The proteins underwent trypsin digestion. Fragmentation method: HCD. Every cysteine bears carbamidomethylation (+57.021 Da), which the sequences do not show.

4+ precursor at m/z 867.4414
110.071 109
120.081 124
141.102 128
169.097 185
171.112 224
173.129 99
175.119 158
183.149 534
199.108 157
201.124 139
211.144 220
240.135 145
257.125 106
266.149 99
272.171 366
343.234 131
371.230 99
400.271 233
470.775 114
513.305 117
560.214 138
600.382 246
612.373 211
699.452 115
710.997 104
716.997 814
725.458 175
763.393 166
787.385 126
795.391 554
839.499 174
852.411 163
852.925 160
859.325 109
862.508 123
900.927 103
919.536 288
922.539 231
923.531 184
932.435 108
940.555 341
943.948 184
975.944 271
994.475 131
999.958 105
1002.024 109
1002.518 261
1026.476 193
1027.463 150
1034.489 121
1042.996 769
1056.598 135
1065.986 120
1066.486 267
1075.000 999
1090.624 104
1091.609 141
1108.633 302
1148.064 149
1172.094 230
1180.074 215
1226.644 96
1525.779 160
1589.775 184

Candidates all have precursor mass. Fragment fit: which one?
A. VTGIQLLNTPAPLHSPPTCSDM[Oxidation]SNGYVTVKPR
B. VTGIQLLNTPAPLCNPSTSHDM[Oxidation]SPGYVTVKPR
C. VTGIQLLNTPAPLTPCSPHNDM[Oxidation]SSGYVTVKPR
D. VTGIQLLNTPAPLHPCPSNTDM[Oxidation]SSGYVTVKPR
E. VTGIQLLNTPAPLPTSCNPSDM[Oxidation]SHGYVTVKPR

E fits best. Matches among the b and y ions: 17 for A, 19 for B, 19 for C, 17 for D and 24 for E.

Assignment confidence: 0.99
Ion assignments: y19++ = 1075.000, y19+++ = 716.997, y19-CH4SO++ = 1042.996, y14++ = 795.391, internal PL-CO = 183.149, y2 = 272.171, b9 = 940.555, b11 = 1108.633, y8 = 919.536, y17++ = 975.944, y19-NH3++ = 1066.486, y5 = 600.382, y3 = 400.271, b9-H2O = 922.539, internal GI = 171.112, internal PL = 211.144, y21++ = 1180.074, b6 = 612.373, y18++ = 1026.476, internal PA = 169.097, y17-CH4SO++ = 943.948, y14 = 1589.775, b9-NH3 = 923.531, b7 = 725.458, b8 = 839.499, y14-CH4SO++ = 763.393, y15++ = 852.411, y14-CH4SO = 1525.779, y1 = 175.119, internal TP = 199.108, y21-CH4SO++ = 1148.064, b3-H2O = 240.135, b11-NH3 = 1091.609, b2 = 201.124, internal PTSCN = 560.214, y9 = 1056.598, a4 = 343.234, y18-CH4SO++ = 994.475, internal PA-CO = 141.102, y7 = 862.508, y19-H2O++ = 1065.986, y6 = 699.452, imm(H) = 110.071, y16++ = 932.435, b11-H2O = 1090.624, internal PAP = 266.149, a2 = 173.129, b4 = 371.230